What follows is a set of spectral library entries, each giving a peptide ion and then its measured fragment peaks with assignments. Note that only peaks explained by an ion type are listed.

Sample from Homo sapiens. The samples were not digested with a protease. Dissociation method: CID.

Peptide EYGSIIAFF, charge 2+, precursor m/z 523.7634
#1 [166.086] 242 "y1"
#2 [191.117] 26 "internal AF-CO"
#3 [219.112] 80 "internal AF"
#4 [313.154] 319 "y2"
#5 [384.191] 575 "y3"
#6 [497.274] 251 "y4"
#7 [532.239] 91 "b5-H2O"
#8 [550.251] 199 "b5"
#9 [610.359] 24 "y5"
#10 [645.322] 186 "b6-H2O"
#11 [663.334] 607 "b6"
#12 [716.360] 68 "b7-H2O"
#13 [734.371] 291 "b7"
#14 [863.428] 236 "b8-H2O"
#15 [881.439] 999 "b8"
Confidence: near certain, 99%